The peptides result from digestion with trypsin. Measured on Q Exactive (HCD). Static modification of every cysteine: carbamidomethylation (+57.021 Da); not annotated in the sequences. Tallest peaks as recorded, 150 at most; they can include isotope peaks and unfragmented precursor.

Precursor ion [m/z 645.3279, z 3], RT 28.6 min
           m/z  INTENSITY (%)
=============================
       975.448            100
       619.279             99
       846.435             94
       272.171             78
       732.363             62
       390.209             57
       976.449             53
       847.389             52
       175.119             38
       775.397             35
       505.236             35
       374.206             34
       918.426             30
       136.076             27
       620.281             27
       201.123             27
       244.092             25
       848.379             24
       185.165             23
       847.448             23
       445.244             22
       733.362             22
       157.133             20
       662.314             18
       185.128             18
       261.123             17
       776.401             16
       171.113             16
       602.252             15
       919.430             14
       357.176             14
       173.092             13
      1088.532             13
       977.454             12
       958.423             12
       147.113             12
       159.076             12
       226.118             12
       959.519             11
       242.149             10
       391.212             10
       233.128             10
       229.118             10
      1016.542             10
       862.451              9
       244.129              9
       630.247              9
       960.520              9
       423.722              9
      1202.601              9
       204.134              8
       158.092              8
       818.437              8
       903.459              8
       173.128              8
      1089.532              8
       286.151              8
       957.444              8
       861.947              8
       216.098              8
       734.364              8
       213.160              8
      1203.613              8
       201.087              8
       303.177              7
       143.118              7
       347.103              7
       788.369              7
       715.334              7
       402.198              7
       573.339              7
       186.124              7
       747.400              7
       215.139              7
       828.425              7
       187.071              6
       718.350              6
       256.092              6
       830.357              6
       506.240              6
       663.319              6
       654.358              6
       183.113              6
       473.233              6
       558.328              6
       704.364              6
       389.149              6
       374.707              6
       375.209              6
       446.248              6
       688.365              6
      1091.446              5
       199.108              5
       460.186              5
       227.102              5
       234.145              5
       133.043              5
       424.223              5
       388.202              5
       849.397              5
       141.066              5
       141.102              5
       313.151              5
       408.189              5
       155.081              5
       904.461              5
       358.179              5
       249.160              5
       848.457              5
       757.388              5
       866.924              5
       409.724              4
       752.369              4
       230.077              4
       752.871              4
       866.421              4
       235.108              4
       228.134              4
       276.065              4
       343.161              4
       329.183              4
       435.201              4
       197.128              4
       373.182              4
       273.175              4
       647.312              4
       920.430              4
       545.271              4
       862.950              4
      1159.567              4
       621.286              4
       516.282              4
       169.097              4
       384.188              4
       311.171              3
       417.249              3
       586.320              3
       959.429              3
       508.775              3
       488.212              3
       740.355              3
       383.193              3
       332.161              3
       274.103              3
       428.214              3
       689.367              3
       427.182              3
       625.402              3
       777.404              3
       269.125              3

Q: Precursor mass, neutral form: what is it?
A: The neutral mass is 1932.962 Da, from (m/z − 1.00728) × 3.

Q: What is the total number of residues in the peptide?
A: Its length is 18 residues.

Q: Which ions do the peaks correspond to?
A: 175.119 y1, 303.177 y2, 390.209 y3, 505.236 y4, 619.279 y5, 732.363 y6, 847.389 y7, 918.426 y8, 975.448 y9, 1088.532 y10, 1159.567 y11, 159.076 b2, 274.103 b3, 402.198 b4, 662.314 b6, 775.397 b7, 388.202 b7^2, 846.435 b8, 423.722 b8^2, 959.519 b9, 1016.542 b10, 508.775 b10^2, 1202.601 b12, 158.092 y1-17, 286.151 y2-17, 373.182 y3-17, 488.212 y4-17, 602.252 y5-17, 715.334 y6-17, 830.357 y7-17, 957.444 y9-18, 958.423 y9-17, 141.066 b2-18, 256.092 b3-18, 384.188 b4-18, 757.388 b7-18, 828.425 b8-18, 374.206 a4, 747.400 a7, 818.437 a8, 143.118 int LG-28, 157.133 int LA-28, 171.113 int LG, 185.128 int LA, 187.071 int AD, 201.123 int DL-28, 216.098 int SQ, 228.134 int LN, 229.118 int DL, 230.077 int ND, 233.128 int PY-28, 242.149 int ALG, 244.092 int GAD, 244.129 int DK, 261.123 int PY, 343.161 int DLN, 357.176 int LGAD, 428.214 int SDKP, 445.244 int PYLA, 558.328 int PYLAL, 136.076 Imm-Y, 358.179 int LGAD 13C, 375.209 a4 13C, 391.212 y3 13C, 424.223 b8^2 13C, 446.248 int PYLA 13C, 506.240 y4 13C, 620.281 y5 13C, 621.286 y5 13C2, 663.319 b6 13C, 733.362 y6 13C, 734.364 y6 13C2, 776.401 b7 13C, 777.404 b7 13C2, 919.430 y8 13C, 920.430 y8 13C2, 959.429 y9-17 13C, 960.520 b9 13C, 976.449 y9 13C, 977.454 y9 13C2, 1089.532 y10 13C, 1203.613 b12 13C

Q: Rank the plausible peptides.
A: ASDKPYLALGADLNDSQR
Confidence in the match: secure

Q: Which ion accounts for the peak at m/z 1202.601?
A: At m/z 1202.601: b12, corresponding to the first 12 residues (ASDKPYLALGAD), charge 1+.

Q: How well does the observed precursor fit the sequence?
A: The expected m/z is 645.3253, making the error +4.0 ppm.

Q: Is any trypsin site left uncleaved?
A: There are none.

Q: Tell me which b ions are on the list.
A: b2, b3, b4, b6, b7, b8, b9, b10 and b12.